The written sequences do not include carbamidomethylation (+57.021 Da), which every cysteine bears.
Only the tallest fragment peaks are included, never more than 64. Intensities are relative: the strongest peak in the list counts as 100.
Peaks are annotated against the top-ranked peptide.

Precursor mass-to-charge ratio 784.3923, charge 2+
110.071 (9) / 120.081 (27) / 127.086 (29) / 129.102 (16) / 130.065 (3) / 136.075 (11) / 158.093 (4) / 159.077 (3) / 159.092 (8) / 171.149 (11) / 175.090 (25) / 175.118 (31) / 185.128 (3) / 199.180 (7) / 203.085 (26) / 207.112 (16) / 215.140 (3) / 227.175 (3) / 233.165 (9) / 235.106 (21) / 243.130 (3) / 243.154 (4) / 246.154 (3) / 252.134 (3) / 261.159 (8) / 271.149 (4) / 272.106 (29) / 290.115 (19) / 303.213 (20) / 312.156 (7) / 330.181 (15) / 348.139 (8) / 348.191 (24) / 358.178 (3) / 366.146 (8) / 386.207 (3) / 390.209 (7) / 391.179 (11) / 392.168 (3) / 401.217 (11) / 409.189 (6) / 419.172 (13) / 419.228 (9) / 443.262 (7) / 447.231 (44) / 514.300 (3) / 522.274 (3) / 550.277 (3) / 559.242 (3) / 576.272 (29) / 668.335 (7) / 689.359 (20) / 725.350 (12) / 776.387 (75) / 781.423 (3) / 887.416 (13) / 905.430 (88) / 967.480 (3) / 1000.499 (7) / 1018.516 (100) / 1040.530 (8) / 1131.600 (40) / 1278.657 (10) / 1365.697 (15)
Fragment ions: none
Candidates: unidentified
Observed mass: 1566.770 Da

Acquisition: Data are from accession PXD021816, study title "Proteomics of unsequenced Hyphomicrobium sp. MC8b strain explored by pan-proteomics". Source species: Hyphomicrobium sp. MC8b. The protease here was trypsin. The mass spectrometer used for acquisition was Q Exactive HF.